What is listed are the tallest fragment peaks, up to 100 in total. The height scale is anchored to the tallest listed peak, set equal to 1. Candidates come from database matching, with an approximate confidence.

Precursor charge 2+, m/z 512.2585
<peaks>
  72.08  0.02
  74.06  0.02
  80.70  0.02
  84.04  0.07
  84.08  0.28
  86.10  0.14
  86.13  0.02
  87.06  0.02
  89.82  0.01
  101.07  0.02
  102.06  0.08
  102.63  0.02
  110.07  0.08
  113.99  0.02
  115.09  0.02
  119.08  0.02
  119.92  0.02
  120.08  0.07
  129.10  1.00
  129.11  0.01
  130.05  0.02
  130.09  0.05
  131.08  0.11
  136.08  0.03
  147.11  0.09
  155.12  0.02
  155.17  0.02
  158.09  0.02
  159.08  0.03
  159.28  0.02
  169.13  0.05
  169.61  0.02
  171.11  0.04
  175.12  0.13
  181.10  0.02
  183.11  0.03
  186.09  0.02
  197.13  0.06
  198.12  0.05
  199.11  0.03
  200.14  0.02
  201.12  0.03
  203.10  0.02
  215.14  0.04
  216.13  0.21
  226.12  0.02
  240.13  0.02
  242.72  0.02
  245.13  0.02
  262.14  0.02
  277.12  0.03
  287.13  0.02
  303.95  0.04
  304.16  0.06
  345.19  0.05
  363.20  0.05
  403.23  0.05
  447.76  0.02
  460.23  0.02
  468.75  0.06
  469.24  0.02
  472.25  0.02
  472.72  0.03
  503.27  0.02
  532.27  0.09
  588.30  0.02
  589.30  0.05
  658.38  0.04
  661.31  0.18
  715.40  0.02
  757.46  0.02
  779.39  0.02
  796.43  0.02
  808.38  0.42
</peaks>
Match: SKFEEVER
Confidence in the match: 0.99
Modified residues: none; Chemical formula: C44H70N12O16; Theoretical neutral mass: 1022.5033 Da; Precursor error: -0.8 ppm; Intensity explained: 43%; Organism: Mus musculus; Stretches of unproven order: none
Matched peaks: 72.08: imm(V) | 84.04: imm(E-18) | 84.08: imm(K-17) | 102.06: imm(E) | 120.08: imm(F) | 158.09: y1-17 | 175.12: y1 | 198.12: b2-18 | 199.11: b2-17 | 216.13: b2 | 287.13: y2-17 | 304.16: y2 | 345.19: b3-18 | 363.20: b3 | 403.23: y3 | 460.23: y7-17^2+ | 468.75: y7^2+ | 532.27: y4 | 661.31: y5 | 808.38: y6

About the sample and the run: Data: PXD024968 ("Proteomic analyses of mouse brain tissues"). The sample was obtained from Mus musculus. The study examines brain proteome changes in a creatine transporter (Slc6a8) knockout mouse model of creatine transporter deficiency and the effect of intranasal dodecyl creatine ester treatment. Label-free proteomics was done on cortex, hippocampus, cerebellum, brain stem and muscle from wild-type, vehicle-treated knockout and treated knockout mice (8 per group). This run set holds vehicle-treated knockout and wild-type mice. The proteins underwent trypsin digestion. Acquisition: HCD on Q Exactive HF.